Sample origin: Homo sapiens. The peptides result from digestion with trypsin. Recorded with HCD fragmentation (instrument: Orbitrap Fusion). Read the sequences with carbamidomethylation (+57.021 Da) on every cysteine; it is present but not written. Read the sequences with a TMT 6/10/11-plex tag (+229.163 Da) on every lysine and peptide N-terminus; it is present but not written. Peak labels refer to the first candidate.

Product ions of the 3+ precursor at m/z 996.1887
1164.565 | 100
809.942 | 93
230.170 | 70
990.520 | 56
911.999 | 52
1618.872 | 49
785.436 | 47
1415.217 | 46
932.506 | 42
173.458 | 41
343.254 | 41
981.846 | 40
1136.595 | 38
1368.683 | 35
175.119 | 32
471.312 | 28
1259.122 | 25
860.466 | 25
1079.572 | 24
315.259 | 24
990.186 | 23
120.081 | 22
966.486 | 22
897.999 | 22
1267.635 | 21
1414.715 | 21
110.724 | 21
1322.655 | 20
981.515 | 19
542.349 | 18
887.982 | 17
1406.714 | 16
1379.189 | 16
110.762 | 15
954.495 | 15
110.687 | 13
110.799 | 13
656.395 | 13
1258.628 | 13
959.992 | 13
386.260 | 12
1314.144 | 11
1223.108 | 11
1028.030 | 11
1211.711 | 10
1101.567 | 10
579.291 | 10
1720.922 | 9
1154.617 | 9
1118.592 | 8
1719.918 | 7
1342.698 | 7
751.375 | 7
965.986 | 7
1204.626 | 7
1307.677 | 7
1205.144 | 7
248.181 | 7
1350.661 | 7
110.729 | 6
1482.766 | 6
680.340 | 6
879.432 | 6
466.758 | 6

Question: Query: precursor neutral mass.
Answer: Mass (neutral) 2985.544 Da, computed as (m/z − 1.00728) × 3.

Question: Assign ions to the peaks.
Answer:
175.119,y1 +R
579.291,y5
680.340,y6 +T
751.375,y7 +A
879.432,y8 +Q
1164.565,y11 +PTS
1618.872,y13 +PK
809.942,y13²⁺
1719.918,y14 +T
860.466,y14²⁺
954.495,y16²⁺ +GM
1028.030,y17²⁺ +F
1101.567,y18²⁺ +F
1223.108,y20²⁺ +NE
1258.628,y21²⁺ +A
1322.655,y22²⁺ +Q
343.254,b1 +I
471.312,b2 +Q
542.349,b3 +A
656.395,b4 +N
785.436,b5 +E
932.506,b6 +F
1079.572,b7 +F
1136.595,b8 +G
1267.635,b9 +M
1368.683,b10 +T
911.999,b12²⁺ +PK
1118.592,b16²⁺
1406.714,b22²⁺
1314.144,y22-NH3²⁺
1350.661,b10-H2O
315.259,a1
990.186,p-H2O³⁺
990.520,p-NH3³⁺
120.081,Imm-F
230.170,whole tag
1259.122,y21²⁺ M+1
1720.922,y14 M+1

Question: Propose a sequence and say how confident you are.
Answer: IQANEFFGMTPKPTSQATGFAER
Probability: 0.99